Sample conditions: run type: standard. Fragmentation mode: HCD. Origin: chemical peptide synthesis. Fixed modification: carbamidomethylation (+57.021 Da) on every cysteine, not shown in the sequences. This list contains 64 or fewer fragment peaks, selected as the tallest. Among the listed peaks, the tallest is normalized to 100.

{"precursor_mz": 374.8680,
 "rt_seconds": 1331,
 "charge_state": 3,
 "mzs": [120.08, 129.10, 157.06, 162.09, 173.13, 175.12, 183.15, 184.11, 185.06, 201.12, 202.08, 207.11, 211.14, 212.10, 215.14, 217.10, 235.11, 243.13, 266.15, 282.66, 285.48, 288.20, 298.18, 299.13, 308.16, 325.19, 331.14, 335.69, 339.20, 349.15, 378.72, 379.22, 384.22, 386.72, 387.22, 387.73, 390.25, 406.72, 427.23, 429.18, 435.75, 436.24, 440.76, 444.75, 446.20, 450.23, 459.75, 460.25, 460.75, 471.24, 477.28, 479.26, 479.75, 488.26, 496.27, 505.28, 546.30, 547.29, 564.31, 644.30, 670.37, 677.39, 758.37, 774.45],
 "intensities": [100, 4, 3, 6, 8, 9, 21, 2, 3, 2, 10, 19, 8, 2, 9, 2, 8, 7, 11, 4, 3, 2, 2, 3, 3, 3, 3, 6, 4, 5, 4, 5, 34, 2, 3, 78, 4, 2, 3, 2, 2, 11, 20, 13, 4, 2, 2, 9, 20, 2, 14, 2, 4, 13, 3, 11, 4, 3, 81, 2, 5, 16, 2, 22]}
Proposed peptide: FSNPISSSKR, 99%
Mods: none
Theoretical neutral mass: 1121.5829 Da
Error: -0.7 ppm
Matched intensity: 74%
Cleavages seen: 8 of 9
Neutral mass: 1121.582 Da
Order taken from the database: S8-K9
Peak assignments:
* 120.08 = imm F
* 564.31 = y5
* 387.73 = y7^2
* 774.45 = y7
* 183.15 = int(PI-28)
* 207.11 = a2
* 677.39 = y6
* 477.28 = y4
* 488.26 = y9^2
* 444.75 = y8^2
* 436.24 = y8-17^2
* 202.08 = int(SN)
* 175.12 = y1
* 460.25 = y4-17
* 235.11 = b2
* 211.14 = int(PI)
* 173.13 = int(IS-28)
* 349.15 = b3
* 479.75 = y9-17^2
* 446.20 = b4
* 390.25 = y3
* 378.72 = y7-18^2
* 546.30 = y5-18
* 282.66 = y5^2
* 339.20 = y6^2
* 325.19 = int(NPI)
* 547.29 = y5-17
* 299.13 = int(SNP)
* 331.14 = b3-18
* 429.18 = b4-17
* 298.18 = int(PIS)
* 435.75 = y8-18^2
* 201.12 = int(IS)
* 217.10 = b2-18
* 479.26 = y9-18^2
* 212.10 = int(NP)
* 184.11 = int(NP-28)